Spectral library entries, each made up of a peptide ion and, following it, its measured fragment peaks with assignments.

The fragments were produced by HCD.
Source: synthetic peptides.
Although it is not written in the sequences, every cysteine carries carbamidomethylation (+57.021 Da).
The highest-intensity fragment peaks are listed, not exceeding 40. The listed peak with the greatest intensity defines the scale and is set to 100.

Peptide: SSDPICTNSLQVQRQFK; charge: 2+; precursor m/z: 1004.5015
m/z 129.102 (4) <y1-H2O>
m/z 183.149 (7)
m/z 272.086 (3) <b3-H2O>
m/z 294.179 (5) <y2>
m/z 371.175 (4) <PIC internal>
m/z 387.150 (9) <b4>
m/z 473.239 (3)
m/z 500.235 (8) <b5>
m/z 578.335 (6) <y4>
m/z 660.263 (5) <b6>
m/z 706.399 (9) <y5>
m/z 713.373 (5)
m/z 754.889 (16) <y12++>
m/z 755.381 (17)
m/z 805.468 (8) <y6>
m/z 850.959 (5) <y14-H2O++>
m/z 851.443 (9) <y14-NH3++>
m/z 859.954 (100) <y14++>
m/z 897.911 (4)
m/z 916.508 (3) <y7-NH3>
m/z 917.475 (7) <y15++>
m/z 917.960 (7)
m/z 933.530 (10) <y7>
m/z 940.471 (3)
m/z 950.943 (3)
m/z 951.420 (3)
m/z 972.492 (10)
m/z 972.967 (10)
m/z 982.473 (4)
m/z 986.452 (7)
m/z 987.463 (7)
m/z 995.481 (17) <prec-H2O++>
m/z 995.985 (26) <prec-NH3++>
m/z 1046.616 (3) <y8>
m/z 1086.786 (3)
m/z 1133.645 (9) <y9>
m/z 1247.675 (10) <y10>
m/z 1348.731 (13) <y11>
m/z 1438.342 (4)
m/z 1508.760 (16) <y12>
Est. probability: 0.99

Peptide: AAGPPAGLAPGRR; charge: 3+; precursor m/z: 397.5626
m/z 110.071 (6)
m/z 115.087 (21) <a2>
m/z 120.081 (4)
m/z 127.087 (25) <GP-CO internal>
m/z 129.102 (6)
m/z 141.102 (5) <PA-CO internal>
m/z 143.081 (14) <b2>
m/z 155.081 (14) <GP internal>
m/z 169.097 (3) <PA internal>
m/z 175.119 (17) <y1>
m/z 200.102 (3) <b3>
m/z 226.118 (5) <AGP internal>
m/z 243.151 (3) <y4++>
m/z 252.133 (4) <GPP internal>
m/z 298.846 (8)
m/z 311.212 (3)
m/z 331.197 (12) <y10+++>
m/z 363.722 (8) <y7++>
m/z 377.213 (3)
m/z 399.240 (13) <y8++>
m/z 438.761 (3)
m/z 439.256 (5) <y9-NH3++>
m/z 447.766 (100) <y9++>
m/z 468.267 (5) <y4-NH3>
m/z 483.242 (4)
m/z 485.294 (11) <y4>
m/z 487.782 (5) <y10-NH3++>
m/z 496.293 (17) <y10++>
m/z 524.803 (46) <y11++>
m/z 539.305 (3) <y5-NH3>
m/z 556.330 (5) <y5>
m/z 560.323 (12) <y12++>
m/z 709.412 (4) <y7-NH3>
m/z 720.414 (5)
m/z 726.436 (5) <y7>
m/z 738.427 (4)
m/z 780.446 (4) <y8-NH3>
m/z 797.472 (4) <y8>
m/z 877.501 (6) <y9-NH3>
m/z 894.526 (10) <y9>
Est. probability: 0.99

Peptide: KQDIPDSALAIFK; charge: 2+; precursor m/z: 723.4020
m/z 120.081 (11) <imm F>
m/z 129.102 (53) <y1-H2O>
m/z 130.085 (7) <y1-NH3>
m/z 147.113 (19) <y1>
m/z 197.164 (6)
m/z 222.122 (7)
m/z 239.150 (12) <b2-H2O>
m/z 240.133 (13) <b2-NH3>
m/z 244.091 (11) <QD internal>
m/z 257.160 (12) <b2>
m/z 294.180 (38) <y2>
m/z 354.176 (6) <b3-H2O>
m/z 355.160 (7) <b3-NH3>
m/z 357.176 (13) <QDI internal>
m/z 372.188 (18) <b3>
m/z 374.237 (10)
m/z 407.263 (13) <y3>
m/z 457.276 (17) <a4>
m/z 468.245 (12) <b4-NH3>
m/z 478.302 (15) <y4>
m/z 481.267 (7) <y9++>
m/z 484.240 (8) <PDSAL internal>
m/z 484.756 (6) <b9++>
m/z 485.270 (30) <b4>
m/z 555.276 (27) <PDSALA internal>
m/z 650.348 (8) <b12++>
m/z 668.357 (18)
m/z 691.875 (6)
m/z 714.890 (10) <prec-NH3++>
m/z 749.453 (11) <y7>
m/z 783.388 (6)
m/z 855.426 (16) <b8>
m/z 961.534 (100) <y9>
m/z 968.505 (8) <b9>
m/z 1039.539 (23) <b10>
m/z 1074.616 (12) <y10>
m/z 1152.630 (12) <b11>
m/z 1189.648 (25) <y11>
m/z 1300.681 (9) <y12-NH3>
m/z 1317.694 (12) <y12>
Est. probability: 0.99

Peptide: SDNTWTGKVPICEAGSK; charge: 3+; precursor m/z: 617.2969
m/z 129.102 (27) <y1-H2O>
m/z 147.113 (8) <y1>
m/z 157.060 (8)
m/z 175.071 (8) <a2>
m/z 183.150 (9)
m/z 186.124 (10) <GK internal>
m/z 203.066 (13) <b2>
m/z 287.171 (9) <TGK internal>
m/z 317.107 (6) <b3>
m/z 334.142 (8)
m/z 362.203 (7) <y4>
m/z 386.240 (14) <TGKV internal>
m/z 400.145 (8) <b4-H2O>
m/z 418.156 (15) <b4>
m/z 431.210 (40) <y8++>
m/z 481.244 (6)
m/z 543.936 (6)
m/z 544.265 (11)
m/z 572.325 (7)
m/z 573.305 (18) <y11++>
m/z 586.222 (8) <b5-H2O>
m/z 605.619 (8)
m/z 607.803 (6)
m/z 608.308 (9)
m/z 610.974 (8)
m/z 611.294 (17) <prec-H2O+++>
m/z 611.952 (6)
m/z 623.827 (39) <y12++>
m/z 651.275 (27) <y6>
m/z 708.359 (7) <y13-NH3++>
m/z 716.866 (47) <y13++>
m/z 758.390 (6) <y14-H2O++>
m/z 764.360 (11) <y7>
m/z 767.388 (21) <y14++>
m/z 815.412 (7) <y15-H2O++>
m/z 815.903 (7) <y15-NH3++>
m/z 824.413 (18) <y15++>
m/z 861.414 (100) <y8>
m/z 960.481 (16) <y9>
m/z 989.471 (11) <b9>
Est. probability: 0.99

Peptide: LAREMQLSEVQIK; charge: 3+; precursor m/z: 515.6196
m/z 120.081 (27)
m/z 129.102 (32) <y1-H2O>
m/z 136.076 (20)
m/z 147.113 (18) <y1>
m/z 173.128 (23)
m/z 175.118 (16)
m/z 201.122 (15)
m/z 241.081 (14)
m/z 263.160 (13)
m/z 309.672 (20)
m/z 365.190 (32) <b6++>
m/z 399.216 (17)
m/z 399.873 (19)
m/z 406.209 (43)
m/z 487.321 (27) <y4>
m/z 506.765 (21)
m/z 507.258 (20)
m/z 509.264 (14)
m/z 509.609 (20) <prec-H2O+++>
m/z 509.945 (39) <prec-NH3+++>
m/z 510.271 (20)
m/z 550.784 (14)
m/z 560.284 (14)
m/z 599.311 (57)
m/z 600.303 (17)
m/z 601.309 (22) <b5>
m/z 608.811 (70)
m/z 616.373 (31) <y5>
m/z 635.323 (14)
m/z 644.328 (35)
m/z 655.852 (15)
m/z 656.353 (16)
m/z 664.339 (16)
m/z 672.844 (44)
m/z 699.369 (14)
m/z 703.397 (100) <y6>
m/z 707.866 (18) <y12-NH3++>
m/z 716.382 (16) <y12++>
m/z 729.370 (69) <b6>
m/z 816.484 (36) <y7>
Est. probability: 0.99